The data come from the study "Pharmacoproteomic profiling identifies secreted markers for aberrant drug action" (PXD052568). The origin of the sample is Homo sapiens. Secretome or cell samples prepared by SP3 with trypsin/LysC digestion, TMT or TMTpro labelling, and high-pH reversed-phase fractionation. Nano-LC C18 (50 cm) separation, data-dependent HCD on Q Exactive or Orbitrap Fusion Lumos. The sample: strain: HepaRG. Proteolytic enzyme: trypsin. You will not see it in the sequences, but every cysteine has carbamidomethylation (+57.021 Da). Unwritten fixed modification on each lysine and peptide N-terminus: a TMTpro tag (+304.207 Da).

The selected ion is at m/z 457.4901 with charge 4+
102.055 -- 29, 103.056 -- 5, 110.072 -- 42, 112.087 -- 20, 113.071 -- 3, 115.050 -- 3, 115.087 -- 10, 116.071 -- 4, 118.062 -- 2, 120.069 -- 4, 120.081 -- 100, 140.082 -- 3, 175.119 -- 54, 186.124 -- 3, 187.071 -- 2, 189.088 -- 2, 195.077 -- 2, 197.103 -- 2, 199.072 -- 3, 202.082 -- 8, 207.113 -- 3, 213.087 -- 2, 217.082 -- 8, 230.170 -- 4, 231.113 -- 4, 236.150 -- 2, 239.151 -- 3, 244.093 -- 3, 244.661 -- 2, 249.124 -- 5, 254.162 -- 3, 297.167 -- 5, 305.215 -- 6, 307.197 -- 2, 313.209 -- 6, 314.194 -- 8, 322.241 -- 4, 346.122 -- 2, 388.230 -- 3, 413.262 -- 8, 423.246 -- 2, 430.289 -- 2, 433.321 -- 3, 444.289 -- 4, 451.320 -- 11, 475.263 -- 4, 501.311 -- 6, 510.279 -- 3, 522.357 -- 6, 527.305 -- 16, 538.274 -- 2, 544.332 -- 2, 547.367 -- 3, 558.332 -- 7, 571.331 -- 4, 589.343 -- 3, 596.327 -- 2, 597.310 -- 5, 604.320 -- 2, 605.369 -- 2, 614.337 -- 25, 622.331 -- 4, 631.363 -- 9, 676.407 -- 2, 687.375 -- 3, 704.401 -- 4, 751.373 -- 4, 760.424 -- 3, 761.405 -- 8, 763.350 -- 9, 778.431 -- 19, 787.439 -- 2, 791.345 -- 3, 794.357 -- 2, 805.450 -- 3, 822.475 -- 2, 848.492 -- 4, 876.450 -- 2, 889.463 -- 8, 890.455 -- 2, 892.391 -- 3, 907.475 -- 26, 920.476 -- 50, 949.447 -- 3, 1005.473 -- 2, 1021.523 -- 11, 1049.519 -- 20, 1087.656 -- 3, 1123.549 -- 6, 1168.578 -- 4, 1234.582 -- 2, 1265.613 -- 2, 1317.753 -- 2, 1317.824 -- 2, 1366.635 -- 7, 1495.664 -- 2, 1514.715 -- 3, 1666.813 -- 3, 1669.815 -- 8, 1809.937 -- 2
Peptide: RGGETDEFSNVRR - very strong, 99%
Elemental formula: C69[13C]7H124N24[15N]2O26; Calculated monoisotopic mass: 1825.9356 Da; Bonds covered: 9 of 12; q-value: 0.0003; Species: Homo sapiens; Precursor neutral mass: 1825.931 Da; Order taken from the database: G2-E4, V11-R12
Annotated peaks:
immonium E	102.055
immonium R-NH3	112.087
internal GG	115.050
immonium F	120.081
y1	175.119
internal GE	187.071
internal TD-CO	189.088
internal TD-H2O	199.072
internal SN	202.082
internal TD	217.082
internal GGE	244.093
cleaved tag	305.215
y2-H2O	313.209
y2-NH3	314.194
internal ETD	346.122
y3-NH3	413.262
y3	430.289
a1	433.321
b2-NH3	501.311
y4-NH3	527.305
y4	544.332
a3	547.367
b3-NH3	558.332
y5-NH3	614.337
y5	631.363
a4	676.407
b4-NH3	687.375
b4	704.401
y6-H2O	760.424
y6-NH3	761.405
y6	778.431
b5-H2O	787.439
b5	805.450
y7-H2O	889.463
y7-NH3	890.455
y7	907.475
b6	920.476
y8-NH3	1005.473
a7	1021.523
b7	1049.519
y9	1123.549
y10-H2O	1234.582
b9-H2O	1265.613
y12	1366.635